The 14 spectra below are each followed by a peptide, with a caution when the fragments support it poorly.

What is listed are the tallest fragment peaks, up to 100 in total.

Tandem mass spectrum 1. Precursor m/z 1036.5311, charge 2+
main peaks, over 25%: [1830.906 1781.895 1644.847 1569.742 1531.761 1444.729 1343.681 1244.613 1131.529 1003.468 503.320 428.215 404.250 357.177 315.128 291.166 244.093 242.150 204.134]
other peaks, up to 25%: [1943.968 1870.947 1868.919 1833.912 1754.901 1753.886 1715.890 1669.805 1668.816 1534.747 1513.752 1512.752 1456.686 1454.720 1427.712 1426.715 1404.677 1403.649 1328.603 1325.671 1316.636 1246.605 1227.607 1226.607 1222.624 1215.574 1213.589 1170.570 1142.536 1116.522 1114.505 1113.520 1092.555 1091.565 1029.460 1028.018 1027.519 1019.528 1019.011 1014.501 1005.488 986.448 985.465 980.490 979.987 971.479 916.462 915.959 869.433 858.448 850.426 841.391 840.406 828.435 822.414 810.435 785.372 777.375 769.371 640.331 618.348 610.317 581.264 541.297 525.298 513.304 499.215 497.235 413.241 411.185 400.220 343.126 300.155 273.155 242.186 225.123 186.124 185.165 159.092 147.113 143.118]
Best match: IQDALSTVLQYAEDVLSGK with a sodium ion in place of a proton (+21.982 Da) (unlocalised)
Match probability: 0.90
Neutral mass: 2071.048 Da
Ions assigned: 147.113 -> y1; 186.124 -> y2-H2O; 204.134 -> y2; 225.123 -> b2-NH3; 242.150 -> b2; 244.093 -> internal QD; 273.155 -> y3-H2O; 291.166 -> y3; 300.155 -> internal DAL; 315.128 -> internal QDA; 357.177 -> b3; 400.220 -> a4; 404.250 -> y4; 411.185 -> b4-NH3; 428.215 -> b4; 503.320 -> y5; 513.304 -> a5; 541.297 -> b5; 610.317 -> b6-H2O; 618.348 -> y6; 769.371 -> y7; 810.435 -> b8-H2O; 840.406 -> y8; 858.448 -> y16++; 915.959 -> y17++; 916.462 -> y17++ isotope; 971.479 -> y18-NH3++; 979.987 -> y18++; 980.490 -> y18++ isotope; 985.465 -> y9-H2O; 986.448 -> y9-NH3; 1003.468 -> y9; 1027.519 -> precursor-H2O++; 1028.018 -> precursor-NH3++; 1113.520 -> y10-H2O; 1114.505 -> y10-NH3; 1131.529 -> y10; 1226.607 -> y11-H2O; 1227.607 -> y11-H2O isotope; 1244.613 -> y11; 1325.671 -> y12-H2O; 1343.681 -> y12; 1426.715 -> y13-H2O; 1427.712 -> y13-NH3; 1444.729 -> y13; 1454.720 -> b13; 1513.752 -> y14-H2O; 1531.761 -> y14; 1569.742 -> b14; 1644.847 -> y15; 1668.816 -> b15; 1669.805 -> b15 isotope; 1715.890 -> y16; 1781.895 -> b16; 1830.906 -> y17; 1868.919 -> b17

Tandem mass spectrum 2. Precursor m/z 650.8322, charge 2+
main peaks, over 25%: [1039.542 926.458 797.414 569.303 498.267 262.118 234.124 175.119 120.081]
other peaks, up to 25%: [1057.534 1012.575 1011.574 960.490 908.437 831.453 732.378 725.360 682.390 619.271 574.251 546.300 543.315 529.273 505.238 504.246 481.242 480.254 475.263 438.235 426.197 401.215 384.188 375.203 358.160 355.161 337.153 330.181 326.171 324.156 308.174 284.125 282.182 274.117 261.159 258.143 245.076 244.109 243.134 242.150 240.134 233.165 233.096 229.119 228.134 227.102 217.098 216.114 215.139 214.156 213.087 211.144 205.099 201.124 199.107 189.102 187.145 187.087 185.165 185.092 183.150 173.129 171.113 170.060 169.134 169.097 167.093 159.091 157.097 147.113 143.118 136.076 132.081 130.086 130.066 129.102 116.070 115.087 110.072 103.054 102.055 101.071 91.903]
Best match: (+57.02)-GFLEDLAPPER
Match probability: 0.70
Neutral mass: 1299.650 Da
Ions assigned: 102.055 -> immonium E; 120.081 -> immonium F; 169.097 -> internal AP; 175.119 -> y1; 199.107 -> internal PE-CO; 201.124 -> internal DL-CO; 215.139 -> internal LE-CO; 227.102 -> internal PE; 229.119 -> internal DL; 233.165 -> internal FL-CO; 234.124 -> a2; 243.134 -> internal LE; 244.109 -> b2-H2O; 245.076 -> internal ED; 261.159 -> internal FL; 262.118 -> b2; 282.182 -> internal LAP; 324.156 -> internal PPE; 358.160 -> internal LED; 375.203 -> b3; 384.188 -> y3-NH3; 401.215 -> y3; 480.254 -> y4-H2O; 481.242 -> y4-NH3; 498.267 -> y4; 504.246 -> b4; 569.303 -> y5; 619.271 -> b5; 682.390 -> y6; 797.414 -> y7; 926.458 -> y8; 1039.542 -> y9

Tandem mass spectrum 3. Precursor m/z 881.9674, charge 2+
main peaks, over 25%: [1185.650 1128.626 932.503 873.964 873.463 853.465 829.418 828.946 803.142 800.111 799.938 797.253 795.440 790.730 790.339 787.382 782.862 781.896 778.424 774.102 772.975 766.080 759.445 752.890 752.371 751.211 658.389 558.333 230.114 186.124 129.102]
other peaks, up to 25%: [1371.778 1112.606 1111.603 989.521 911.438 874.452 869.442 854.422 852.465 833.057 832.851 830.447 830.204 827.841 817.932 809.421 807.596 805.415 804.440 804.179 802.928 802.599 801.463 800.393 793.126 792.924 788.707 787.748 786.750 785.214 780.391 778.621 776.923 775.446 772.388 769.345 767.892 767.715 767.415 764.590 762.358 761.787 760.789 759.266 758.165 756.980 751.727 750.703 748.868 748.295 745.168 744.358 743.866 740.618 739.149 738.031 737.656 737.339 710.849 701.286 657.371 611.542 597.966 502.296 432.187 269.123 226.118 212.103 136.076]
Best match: GATYGK(+57.02)PVHHGVNQLK
Match probability: 0.20
Next best: GATYGKPVH(+57.02)HGVNQLK (confidence 0.10); GATYGKPVHH(+57.02)GVNQLK (confidence 0.05)
Neutral mass: 1761.920 Da
Ions assigned under the best match: 129.102 -> y1-H2O; 136.076 -> immonium Y; 212.103 -> b3-H2O; 230.114 -> b3; 432.187 -> b5-H2O; 502.296 -> y4; 657.371 -> y11++; 658.389 -> y6; 743.866 -> b14-NH3++; 752.371 -> b14++; 767.415 -> y13++; 778.424 -> y7-NH3; 795.440 -> y7; 800.393 -> b15-NH3++; 809.421 -> y14-NH3++; 817.932 -> y14++; 853.465 -> y15++; 873.463 -> precursor-NH3++; 873.964 -> precursor-NH3++ isotope; 932.503 -> y8; 1111.603 -> y10-NH3; 1112.606 -> y10-NH3 isotope; 1128.626 -> y10

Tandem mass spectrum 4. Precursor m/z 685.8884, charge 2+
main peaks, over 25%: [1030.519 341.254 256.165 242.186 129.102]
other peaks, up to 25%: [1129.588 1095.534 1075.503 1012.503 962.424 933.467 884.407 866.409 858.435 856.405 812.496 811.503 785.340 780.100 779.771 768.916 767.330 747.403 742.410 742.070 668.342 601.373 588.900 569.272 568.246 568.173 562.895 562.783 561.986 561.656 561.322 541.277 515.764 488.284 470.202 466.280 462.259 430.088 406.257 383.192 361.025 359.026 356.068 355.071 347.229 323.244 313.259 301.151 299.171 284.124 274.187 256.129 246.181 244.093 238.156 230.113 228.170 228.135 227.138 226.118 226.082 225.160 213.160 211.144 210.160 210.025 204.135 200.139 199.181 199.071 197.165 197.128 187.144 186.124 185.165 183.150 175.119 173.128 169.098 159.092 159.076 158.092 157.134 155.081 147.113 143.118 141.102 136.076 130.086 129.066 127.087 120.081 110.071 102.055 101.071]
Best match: LKVPE(+57.02)WVDTVK
Match probability: 0.90
Error: +1.2 ppm; Cleavages seen: 9 of 10; Neutral mass: 1369.762 Da
Ions assigned: 129.102 -> y1-H2O; 130.086 -> y1-NH3; 147.113 -> y1; 159.092 -> immonium W; 225.160 -> b2-NH3; 228.170 -> y2-H2O; 242.186 -> b2; 246.181 -> y2; 313.259 -> a3; 323.244 -> b3-H2O; 341.254 -> b3; 347.229 -> y3; 383.192 -> internal VPE(+57.02); 462.259 -> y4; 470.202 -> internal PE(+57.02)W; 515.764 -> y8++; 561.322 -> y5; 569.272 -> internal VPE(+57.02)W; 747.403 -> y6; 785.340 -> internal PE(+57.02)WVDT; 933.467 -> y7; 1012.503 -> y8-H2O; 1030.519 -> y8; 1129.588 -> y9

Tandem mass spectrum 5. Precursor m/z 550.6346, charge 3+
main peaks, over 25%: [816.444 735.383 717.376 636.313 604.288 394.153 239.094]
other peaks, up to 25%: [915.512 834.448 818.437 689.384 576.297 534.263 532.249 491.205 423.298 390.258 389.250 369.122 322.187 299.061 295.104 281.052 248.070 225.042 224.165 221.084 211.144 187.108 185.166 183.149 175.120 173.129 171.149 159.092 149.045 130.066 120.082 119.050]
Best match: C(+39.99)LHPLLVVVSC(+57.02)LTR
Match probability: 0.70
Neutral mass: 1648.882 Da
Ions assigned: 175.120 -> y1; 183.149 -> internal PL-CO; 187.108 -> internal VS; 211.144 -> internal PL; 248.070 -> internal SC(+57.02); 389.250 -> y3; 394.153 -> b3; 423.298 -> internal PLLV; 491.205 -> b4; 532.249 -> y4-NH3; 576.297 -> a5; 604.288 -> b5; 636.313 -> y5; 689.384 -> a6; 717.376 -> b6; 735.383 -> y6; 816.444 -> b7; 834.448 -> y7; 915.512 -> b8

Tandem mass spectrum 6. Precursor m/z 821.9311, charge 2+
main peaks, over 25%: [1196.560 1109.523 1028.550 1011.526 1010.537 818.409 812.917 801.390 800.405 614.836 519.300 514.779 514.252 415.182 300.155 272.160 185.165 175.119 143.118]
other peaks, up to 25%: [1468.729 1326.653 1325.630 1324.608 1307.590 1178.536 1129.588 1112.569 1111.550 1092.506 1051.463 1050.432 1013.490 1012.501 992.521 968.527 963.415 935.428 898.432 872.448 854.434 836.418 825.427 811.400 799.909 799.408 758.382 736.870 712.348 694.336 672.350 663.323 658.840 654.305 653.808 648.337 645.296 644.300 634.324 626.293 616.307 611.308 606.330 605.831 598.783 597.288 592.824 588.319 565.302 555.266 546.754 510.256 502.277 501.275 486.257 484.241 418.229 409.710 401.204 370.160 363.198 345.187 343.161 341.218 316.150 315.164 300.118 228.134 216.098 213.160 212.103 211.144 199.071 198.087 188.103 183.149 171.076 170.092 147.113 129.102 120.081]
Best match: (+57.02)-IEDVTPIPSDSTRR
Match probability: 0.85
Error: +9.4 ppm; Cleavages seen: 10 of 13; Neutral mass: 1641.848 Da
Ions assigned: 143.118 -> a1; 175.119 -> y1; 183.149 -> internal PI-CO; 211.144 -> internal PI; 272.160 -> a2; 300.118 -> internal PSD; 300.155 -> b2; 316.150 -> internal DVT; 345.187 -> internal STR; 409.710 -> y7++; 415.182 -> b3; 486.257 -> a4; 502.277 -> y4-NH3; 510.256 -> internal PIPSD; 514.252 -> b4; 514.779 -> y9++; 519.300 -> y4; 565.302 -> y10++; 597.288 -> b5-H2O; 605.831 -> y11-H2O++; 606.330 -> y11-H2O++ isotope; 614.836 -> y11++; 634.324 -> y5; 644.300 -> internal PSDSTR; 672.350 -> y12++; 694.336 -> b6-H2O; 712.348 -> b6; 736.870 -> y13++; 800.405 -> y7-H2O; 801.390 -> y7-NH3; 812.917 -> precursor-H2O++; 818.409 -> y7; 1010.537 -> y9-H2O; 1011.526 -> y9-NH3; 1028.550 -> y9; 1112.569 -> y10-NH3; 1129.588 -> y10; 1326.653 -> y12-NH3; 1468.729 -> b13

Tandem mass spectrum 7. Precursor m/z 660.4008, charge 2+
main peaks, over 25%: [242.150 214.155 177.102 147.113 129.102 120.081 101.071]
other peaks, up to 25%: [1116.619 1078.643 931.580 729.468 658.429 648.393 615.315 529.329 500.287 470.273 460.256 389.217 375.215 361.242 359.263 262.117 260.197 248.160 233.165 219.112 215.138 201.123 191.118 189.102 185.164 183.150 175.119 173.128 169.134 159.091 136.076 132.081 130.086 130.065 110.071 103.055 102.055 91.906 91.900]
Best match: (+57.02)-AIFAVLTSVLTK
Match probability: 0.70
Neutral mass: 1318.787 Da
Ions assigned: 101.071 -> a1; 120.081 -> immonium F; 129.102 -> y1-H2O; 130.086 -> y1-NH3; 147.113 -> y1; 191.118 -> internal FA-CO; 214.155 -> a2; 215.138 -> internal LT; 219.112 -> internal FA; 242.150 -> b2; 248.160 -> y2; 361.242 -> y3; 389.217 -> b3; 460.256 -> b4; 529.329 -> y5-H2O; 648.393 -> y6; 931.580 -> y9; 1078.643 -> y10

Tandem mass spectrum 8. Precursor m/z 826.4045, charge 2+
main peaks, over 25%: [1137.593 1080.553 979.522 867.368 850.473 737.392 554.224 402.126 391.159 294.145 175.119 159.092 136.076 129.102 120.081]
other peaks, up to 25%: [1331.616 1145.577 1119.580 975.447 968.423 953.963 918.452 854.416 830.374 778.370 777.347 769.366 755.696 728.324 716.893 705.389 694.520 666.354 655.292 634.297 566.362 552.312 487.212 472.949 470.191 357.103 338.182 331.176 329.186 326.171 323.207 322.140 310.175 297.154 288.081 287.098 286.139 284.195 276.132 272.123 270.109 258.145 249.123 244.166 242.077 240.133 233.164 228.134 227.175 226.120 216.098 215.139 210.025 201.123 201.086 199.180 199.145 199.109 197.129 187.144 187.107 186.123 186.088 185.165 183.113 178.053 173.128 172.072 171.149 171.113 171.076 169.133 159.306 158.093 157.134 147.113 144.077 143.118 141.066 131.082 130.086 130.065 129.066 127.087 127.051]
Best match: (+57.02)-GGDDLGTEIANTLYR
Match probability: 0.85
Error: +5.8 ppm; Cleavages seen: 13 of 14; Neutral mass: 1650.794 Da
Ions assigned: 136.076 -> immonium Y; 144.077 -> a2; 158.093 -> y1-NH3; 172.072 -> b2; 175.119 -> y1; 286.139 -> internal DLG; 287.098 -> b3; 288.081 -> internal GDD; 338.182 -> y2; 402.126 -> b4; 552.312 -> y4; 554.224 -> b6-H2O; 666.354 -> y5; 737.392 -> y6; 769.366 -> y14++; 850.473 -> y7; 968.423 -> b10-H2O; 979.522 -> y8; 1080.553 -> y9; 1119.580 -> y10-H2O; 1137.593 -> y10

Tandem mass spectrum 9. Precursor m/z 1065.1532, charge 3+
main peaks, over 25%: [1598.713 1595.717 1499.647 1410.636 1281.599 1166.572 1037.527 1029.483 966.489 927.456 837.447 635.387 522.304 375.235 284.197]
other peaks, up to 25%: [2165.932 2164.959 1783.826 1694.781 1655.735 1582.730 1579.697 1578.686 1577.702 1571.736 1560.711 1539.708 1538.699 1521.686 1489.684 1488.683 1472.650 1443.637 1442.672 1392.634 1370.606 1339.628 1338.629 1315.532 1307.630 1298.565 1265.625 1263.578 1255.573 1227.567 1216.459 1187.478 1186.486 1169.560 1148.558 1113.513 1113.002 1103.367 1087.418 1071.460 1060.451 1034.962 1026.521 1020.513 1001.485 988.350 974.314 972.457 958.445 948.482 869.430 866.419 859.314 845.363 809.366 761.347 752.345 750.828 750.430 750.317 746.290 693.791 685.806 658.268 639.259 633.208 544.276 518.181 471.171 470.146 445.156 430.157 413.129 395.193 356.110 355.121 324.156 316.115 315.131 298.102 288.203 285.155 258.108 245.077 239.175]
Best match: ALVLDC(+57.02)H(+57.02)YPEDEVGQEDEAESDIFSIR
Match probability: 0.55
Next best: ALVLD(+57.02)C(+57.02)HYPEDEVGQEDEAESDIFSIR (confidence 0.20)
Neutral mass: 3192.438 Da
Ions assigned under the best match: 245.077 -> internal ED; 258.108 -> internal QE; 284.197 -> b3; 285.155 -> internal VGQ; 288.203 -> y2; 298.102 -> internal DEA-H2O; 315.131 -> internal GQE; 316.115 -> internal DEA; 355.121 -> internal C(+57.02)H(+57.02); 375.235 -> y3; 430.157 -> internal GQED; 445.156 -> internal EDEA; 470.146 -> internal DC(+57.02)H(+57.02); 471.171 -> internal PEDE; 518.181 -> internal C(+57.02)H(+57.02)Y; 522.304 -> y4; 633.208 -> internal DC(+57.02)H(+57.02)Y; 635.387 -> y5; 685.806 -> b11++; 837.447 -> y7; 866.419 -> b7; 948.482 -> y8-H2O; 966.489 -> y8; 1001.485 -> a8; 1029.483 -> b8; 1037.527 -> y9; 1148.558 -> y10-H2O; 1166.572 -> y10; 1255.573 -> b10; 1263.578 -> y11-H2O; 1281.599 -> y11; 1370.606 -> b11; 1392.634 -> y12-H2O; 1410.636 -> y12; 1499.647 -> b12; 1538.699 -> y13; 1539.708 -> y13 isotope; 1577.702 -> y14-H2O; 1578.686 -> y14-NH3; 1579.697 -> y14-NH3 isotope; 1595.717 -> y14; 1598.713 -> b13; 1655.735 -> b14; 1694.781 -> y15; 2164.959 -> y19

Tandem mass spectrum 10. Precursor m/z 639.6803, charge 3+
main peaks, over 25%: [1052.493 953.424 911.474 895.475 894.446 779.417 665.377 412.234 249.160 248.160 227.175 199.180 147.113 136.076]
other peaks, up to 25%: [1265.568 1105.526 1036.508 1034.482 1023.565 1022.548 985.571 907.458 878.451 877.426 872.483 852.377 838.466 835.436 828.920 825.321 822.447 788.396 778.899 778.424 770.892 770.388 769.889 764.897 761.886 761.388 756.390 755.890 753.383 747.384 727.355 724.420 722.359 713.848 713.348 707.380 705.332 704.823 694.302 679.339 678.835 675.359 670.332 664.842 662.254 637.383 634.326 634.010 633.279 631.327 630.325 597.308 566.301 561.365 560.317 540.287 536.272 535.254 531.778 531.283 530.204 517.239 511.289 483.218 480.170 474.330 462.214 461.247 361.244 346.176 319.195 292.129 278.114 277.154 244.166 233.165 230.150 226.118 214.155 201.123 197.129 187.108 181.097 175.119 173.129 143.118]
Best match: not identified
Neutral mass: 1916.019 Da

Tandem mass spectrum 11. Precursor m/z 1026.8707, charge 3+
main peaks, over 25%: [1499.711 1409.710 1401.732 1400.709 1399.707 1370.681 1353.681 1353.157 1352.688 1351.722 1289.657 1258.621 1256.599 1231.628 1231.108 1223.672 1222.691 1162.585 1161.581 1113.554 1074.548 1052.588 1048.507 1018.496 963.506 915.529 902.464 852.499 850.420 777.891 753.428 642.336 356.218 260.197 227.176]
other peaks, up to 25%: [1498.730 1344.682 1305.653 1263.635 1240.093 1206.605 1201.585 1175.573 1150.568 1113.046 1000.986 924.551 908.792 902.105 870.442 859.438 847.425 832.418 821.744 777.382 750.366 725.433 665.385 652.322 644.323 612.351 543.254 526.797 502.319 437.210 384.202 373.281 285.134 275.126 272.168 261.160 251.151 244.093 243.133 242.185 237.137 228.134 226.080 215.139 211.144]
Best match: LLELFHVC(+57.02)EDLENIEGLHHLYEIIK picked at isotope +2
Match probability: 0.99
Cleavages seen: 15 of 24; Neutral mass: 3077.590 Da (M+2 peak)
Ions assigned: 227.176 -> b2; 242.185 -> y2-H2O; 260.197 -> y2; 356.218 -> b3; 373.281 -> y3; 384.202 -> internal FHV; 502.319 -> y4; 526.797 -> y8++; 543.254 -> internal HLYE; 665.385 -> y5; 725.433 -> a6; 753.428 -> b6; 852.499 -> b7; 915.529 -> y7; 1052.588 -> y8; 1113.046 -> y18++; 1113.554 -> y18++ isotope; 1162.585 -> y19++; 1206.605 -> b20++; 1222.691 -> y10; 1231.108 -> y20++; 1256.599 -> b10; 1351.722 -> y11; 1352.688 -> y22-NH3++; 1498.730 -> b12

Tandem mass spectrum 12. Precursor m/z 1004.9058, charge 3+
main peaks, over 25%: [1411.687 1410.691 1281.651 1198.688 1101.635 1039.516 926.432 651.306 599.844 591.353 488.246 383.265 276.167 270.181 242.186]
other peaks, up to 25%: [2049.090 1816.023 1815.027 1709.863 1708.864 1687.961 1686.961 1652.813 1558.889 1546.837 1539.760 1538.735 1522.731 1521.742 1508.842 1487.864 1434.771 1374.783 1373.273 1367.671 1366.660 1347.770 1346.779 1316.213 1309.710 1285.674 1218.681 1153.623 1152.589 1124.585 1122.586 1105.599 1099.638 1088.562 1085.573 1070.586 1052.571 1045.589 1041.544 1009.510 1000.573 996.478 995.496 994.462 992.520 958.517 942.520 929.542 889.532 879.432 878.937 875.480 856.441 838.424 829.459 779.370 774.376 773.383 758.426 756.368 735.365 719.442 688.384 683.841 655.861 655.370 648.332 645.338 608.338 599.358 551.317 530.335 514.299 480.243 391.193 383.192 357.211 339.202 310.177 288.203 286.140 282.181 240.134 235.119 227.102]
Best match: (+57.02)-VLLFSLPHPEALLAQQPPDAVKPAIYK
Match probability: 0.35
Neutral mass: 3011.696 Da
Ions assigned: 242.186 -> a2; 270.181 -> b2; 282.181 -> internal PAI; 286.140 -> internal DAV; 310.177 -> y2; 383.192 -> internal PDAV; 383.265 -> b3; 480.243 -> internal PPDAV; 530.335 -> b4; 551.317 -> y10++; 591.353 -> y5; 599.358 -> b5-H2O; 599.844 -> y11++; 608.338 -> internal PPDAVK; 645.338 -> internal PHPEAL; 655.370 -> y12-NH3++; 719.442 -> y6; 1101.635 -> y10; 1198.688 -> y11; 1309.710 -> y12-NH3; 1346.779 -> a12; 1374.783 -> b12; 1487.864 -> b13; 1558.889 -> b14; 1686.961 -> b15; 1687.961 -> b15 isotope; 1815.027 -> b16; 1816.023 -> b16 isotope

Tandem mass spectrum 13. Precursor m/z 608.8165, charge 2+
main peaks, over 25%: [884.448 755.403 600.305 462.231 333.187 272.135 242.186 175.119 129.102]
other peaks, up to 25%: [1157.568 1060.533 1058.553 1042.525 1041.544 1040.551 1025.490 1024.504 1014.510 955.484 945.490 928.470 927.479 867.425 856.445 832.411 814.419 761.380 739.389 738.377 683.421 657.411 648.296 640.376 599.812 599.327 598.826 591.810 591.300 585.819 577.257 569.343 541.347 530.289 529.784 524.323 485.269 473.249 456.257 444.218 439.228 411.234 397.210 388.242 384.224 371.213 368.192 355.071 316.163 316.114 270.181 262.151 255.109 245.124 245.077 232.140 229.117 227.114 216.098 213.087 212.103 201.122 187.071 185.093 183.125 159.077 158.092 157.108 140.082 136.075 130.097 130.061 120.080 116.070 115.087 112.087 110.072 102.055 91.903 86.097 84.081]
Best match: RDLALADEASR
Match probability: 0.99
Error: -1.9 ppm; Cleavages seen: 10 of 10; Neutral mass: 1215.618 Da
Ions assigned: 86.097 -> immonium L/I; 102.055 -> immonium E; 112.087 -> immonium R-NH3; 157.108 -> y1-H2O; 158.092 -> y1-NH3; 159.077 -> internal AS; 175.119 -> y1; 187.071 -> internal AD; 201.122 -> internal DL-CO; 229.117 -> internal DL; 245.077 -> internal DE; 245.124 -> y2-NH3; 255.109 -> b2-NH3; 262.151 -> y2; 272.135 -> b2; 316.114 -> internal ADE; 316.163 -> y3-NH3; 333.187 -> y3; 368.192 -> b3-NH3; 439.228 -> b4-NH3; 444.218 -> y4-H2O; 456.257 -> b4; 462.231 -> y4; 473.249 -> y9++; 541.347 -> a5; 569.343 -> b5; 577.257 -> y5; 599.812 -> precursor-H2O++; 600.305 -> precursor-NH3++; 640.376 -> b6; 648.296 -> y6; 738.377 -> b7-NH3; 755.403 -> b7; 761.380 -> y7; 832.411 -> y8; 867.425 -> b8-NH3; 884.448 -> b8; 927.479 -> y9-H2O; 928.470 -> y9-NH3; 945.490 -> y9; 955.484 -> b9; 1024.504 -> b10-H2O; 1025.490 -> b10-NH3; 1042.525 -> b10; 1060.533 -> y10

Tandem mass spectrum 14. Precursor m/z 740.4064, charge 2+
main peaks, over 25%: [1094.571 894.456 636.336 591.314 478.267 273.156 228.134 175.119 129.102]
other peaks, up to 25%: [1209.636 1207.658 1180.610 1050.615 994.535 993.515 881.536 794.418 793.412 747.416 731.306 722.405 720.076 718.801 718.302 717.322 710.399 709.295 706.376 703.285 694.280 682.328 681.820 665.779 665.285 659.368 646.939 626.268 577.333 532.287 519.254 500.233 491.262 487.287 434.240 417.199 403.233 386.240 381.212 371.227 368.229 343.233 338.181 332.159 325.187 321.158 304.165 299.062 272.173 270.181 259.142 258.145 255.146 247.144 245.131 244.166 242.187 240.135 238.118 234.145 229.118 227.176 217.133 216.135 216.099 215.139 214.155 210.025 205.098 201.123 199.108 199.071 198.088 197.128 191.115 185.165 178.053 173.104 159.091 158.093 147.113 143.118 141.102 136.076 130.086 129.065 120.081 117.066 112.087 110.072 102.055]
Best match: (+57.02)-SKITVTSEVPFSK
Match probability: 0.40
Next best: SK(+57.02)ITVTSEVPFSK (confidence 0.30)
Neutral mass: 1478.798 Da
Ions assigned under the best match: 102.055 -> immonium E; 117.066 -> a1; 120.081 -> immonium F; 129.102 -> y1-H2O; 130.086 -> y1-NH3; 147.113 -> y1; 216.135 -> y2-H2O; 234.145 -> y2; 255.146 -> b2-H2O; 273.156 -> b2; 332.159 -> internal PFS; 343.233 -> internal KIT; 368.229 -> b3-H2O; 381.212 -> y3; 386.240 -> b3; 417.199 -> internal VTSE; 478.267 -> y4; 487.287 -> b4; 577.333 -> y5; 659.368 -> y12-H2O++; 706.376 -> y6; 793.412 -> y7; 794.418 -> y7 isotope; 894.456 -> y8; 993.515 -> y9; 1094.571 -> y10; 1207.658 -> y11

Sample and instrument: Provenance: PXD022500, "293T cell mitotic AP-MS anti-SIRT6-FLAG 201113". In terms of species, the sample is from Homo sapiens. Proteolytic enzyme: trypsin. Acquisition: HCD on Q Exactive HF.